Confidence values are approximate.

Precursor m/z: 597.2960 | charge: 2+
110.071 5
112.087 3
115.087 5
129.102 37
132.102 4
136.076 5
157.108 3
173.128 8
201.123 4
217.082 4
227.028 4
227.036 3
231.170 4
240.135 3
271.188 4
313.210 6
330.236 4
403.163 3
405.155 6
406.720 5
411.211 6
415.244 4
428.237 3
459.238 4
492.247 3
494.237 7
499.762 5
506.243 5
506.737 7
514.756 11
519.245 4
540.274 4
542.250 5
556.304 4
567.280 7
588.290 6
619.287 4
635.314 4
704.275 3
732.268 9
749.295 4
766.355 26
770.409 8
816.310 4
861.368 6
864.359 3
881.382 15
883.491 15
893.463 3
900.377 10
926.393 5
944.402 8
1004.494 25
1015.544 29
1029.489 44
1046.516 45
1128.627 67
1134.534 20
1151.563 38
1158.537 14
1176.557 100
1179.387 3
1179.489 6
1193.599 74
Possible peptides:
1) RRDMPRSEF [highly likely]
Theoretical neutral mass: 1192.5771 Da
Mass error: +0.3 ppm
From protein: Transport and Golgi organization protein 1 homolog (MIA3, Q5JRA6)
Protein's organism: Homo sapiens
Neutral mass: 1192.577 Da
Residues whose order the peaks leave open: P5-R6, S7-E8
Interpreted peaks: 112.087: imm. R-NH3; 313.210: b2; 406.720: b6++; 411.211: b3-NH3; 428.237: b3; 506.243: b8-NH3++; 514.756: b8++; 519.245: y8++; 542.250: b4-NH3; 588.290: precursor-H2O++; 635.314: y5; 766.355: y6; 864.359: y7-NH3; 881.382: y7

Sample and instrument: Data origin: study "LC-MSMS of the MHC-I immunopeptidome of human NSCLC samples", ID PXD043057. Organism of origin: Homo sapiens. Conditions of this sample: material: lung tumor tissue; clinical group: non-small cell lung carcinoma; extract: MHC class I immunoprecipitation (W6/32), eluted peptides. No protease was used to prepare these peptides. The instrument in this experiment was orbitrap.